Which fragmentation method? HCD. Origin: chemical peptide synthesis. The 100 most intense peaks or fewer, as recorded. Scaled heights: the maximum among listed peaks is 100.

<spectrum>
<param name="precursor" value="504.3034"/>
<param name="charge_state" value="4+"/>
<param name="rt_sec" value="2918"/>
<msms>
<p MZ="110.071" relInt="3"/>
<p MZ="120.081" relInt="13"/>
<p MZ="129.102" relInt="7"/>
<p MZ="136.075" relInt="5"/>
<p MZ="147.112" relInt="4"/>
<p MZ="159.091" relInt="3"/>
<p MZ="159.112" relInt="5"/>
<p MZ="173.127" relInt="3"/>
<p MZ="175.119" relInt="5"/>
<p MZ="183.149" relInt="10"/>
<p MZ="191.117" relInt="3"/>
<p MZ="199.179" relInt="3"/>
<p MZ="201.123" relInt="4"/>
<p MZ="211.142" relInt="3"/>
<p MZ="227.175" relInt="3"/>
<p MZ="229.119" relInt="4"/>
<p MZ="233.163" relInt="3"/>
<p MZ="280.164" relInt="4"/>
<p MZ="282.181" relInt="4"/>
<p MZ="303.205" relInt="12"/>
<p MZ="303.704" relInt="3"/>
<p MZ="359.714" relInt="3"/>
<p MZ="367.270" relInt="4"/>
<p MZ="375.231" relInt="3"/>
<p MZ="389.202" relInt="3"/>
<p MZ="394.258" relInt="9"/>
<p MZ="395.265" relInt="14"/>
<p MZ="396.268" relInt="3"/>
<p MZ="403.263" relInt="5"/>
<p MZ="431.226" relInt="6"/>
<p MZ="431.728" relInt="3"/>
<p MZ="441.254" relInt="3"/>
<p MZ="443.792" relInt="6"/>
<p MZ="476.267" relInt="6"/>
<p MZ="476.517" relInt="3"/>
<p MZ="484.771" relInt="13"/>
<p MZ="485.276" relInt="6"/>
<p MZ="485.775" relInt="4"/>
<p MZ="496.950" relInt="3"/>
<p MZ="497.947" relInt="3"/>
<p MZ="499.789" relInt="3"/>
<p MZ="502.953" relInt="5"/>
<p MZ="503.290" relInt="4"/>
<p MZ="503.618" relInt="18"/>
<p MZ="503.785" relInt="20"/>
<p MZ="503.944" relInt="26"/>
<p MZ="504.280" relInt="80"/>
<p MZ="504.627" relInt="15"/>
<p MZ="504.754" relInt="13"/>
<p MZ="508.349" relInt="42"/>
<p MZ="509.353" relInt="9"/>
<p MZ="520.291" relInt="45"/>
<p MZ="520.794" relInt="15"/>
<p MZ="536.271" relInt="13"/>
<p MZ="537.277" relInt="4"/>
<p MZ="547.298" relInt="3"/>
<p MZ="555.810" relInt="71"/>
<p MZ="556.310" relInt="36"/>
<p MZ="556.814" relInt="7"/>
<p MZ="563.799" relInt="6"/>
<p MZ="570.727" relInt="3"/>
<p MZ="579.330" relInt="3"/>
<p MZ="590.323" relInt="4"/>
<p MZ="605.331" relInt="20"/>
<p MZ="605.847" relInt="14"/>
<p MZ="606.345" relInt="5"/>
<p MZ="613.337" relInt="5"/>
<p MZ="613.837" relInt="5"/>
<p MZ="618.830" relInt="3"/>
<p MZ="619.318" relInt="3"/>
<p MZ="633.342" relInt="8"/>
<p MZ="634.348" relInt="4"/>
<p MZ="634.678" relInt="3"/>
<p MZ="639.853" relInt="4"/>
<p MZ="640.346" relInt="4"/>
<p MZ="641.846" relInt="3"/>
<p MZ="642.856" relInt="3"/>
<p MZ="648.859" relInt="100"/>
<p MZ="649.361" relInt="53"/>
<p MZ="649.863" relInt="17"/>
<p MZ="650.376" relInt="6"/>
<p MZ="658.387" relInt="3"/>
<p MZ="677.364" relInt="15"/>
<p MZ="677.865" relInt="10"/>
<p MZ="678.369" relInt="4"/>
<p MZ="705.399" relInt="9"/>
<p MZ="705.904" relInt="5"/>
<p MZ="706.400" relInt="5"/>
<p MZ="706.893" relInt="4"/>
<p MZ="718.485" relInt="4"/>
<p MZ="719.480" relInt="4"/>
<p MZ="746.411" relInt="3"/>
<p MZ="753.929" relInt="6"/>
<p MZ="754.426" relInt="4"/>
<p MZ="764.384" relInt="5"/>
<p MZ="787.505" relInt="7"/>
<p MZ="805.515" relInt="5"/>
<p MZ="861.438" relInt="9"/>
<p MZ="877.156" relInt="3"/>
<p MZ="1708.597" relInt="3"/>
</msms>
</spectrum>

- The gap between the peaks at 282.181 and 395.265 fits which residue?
  A difference of 113.084 is observed; it matches leucine or isoleucine (L/I), residue mass 113.084.

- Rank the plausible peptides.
  PIAILPISVAASITAQRHR
Certainty: 0.99

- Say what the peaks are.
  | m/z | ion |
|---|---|
| 648.859 | y12(2+) |
| 555.810 | y10(2+) |
| 649.361 | y12(2+) iso1 |
| 520.291 | y9(2+) |
| 508.349 | b5 |
| 556.310 | y10(2+) iso1 |
| 649.863 | y12(2+) iso2 |
| 520.794 | y9(2+) iso1 |
| 395.265 | b4 |
| 484.771 | y8(2+) |
| 183.149 | a2 |
| 705.399 | y13(2+) |
| 509.353 | b5 iso1 |
| 556.814 | y10(2+) iso2 |
| 787.505 | b8-18 |
| 485.276 | y8(2+) iso1 |
| 753.929 | y14(2+) |
| 706.400 | y13(2+) iso2 |
| 705.904 | y13(2+) iso1 |
| 175.119 | y1 |
| 805.515 | b8 |
| 282.181 | b3 |
| 639.853 | y12-18(2+) |
| 201.123 | IS internal |
| 718.485 | b7 |
| 485.775 | y8(2+) iso2 |
| 754.426 | y14(2+) iso1 |
| 640.346 | y12-17(2+) |
| 367.270 | a4 |
| 211.142 | b2 |
| 396.268 | b4 iso1 |
| 441.254 | y7(2+) |
| 173.127 | IS-28 internal |
| 227.175 | IL internal |
| 110.071 | imm H |
| 199.179 | IL-28 internal |
| 547.298 | y10-17(2+) |

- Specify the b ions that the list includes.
  b2, b3, b4, b5, b7 and b8.

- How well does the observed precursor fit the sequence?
  Taking 504.3035 as the calculated m/z, the error equals -0.1 ppm.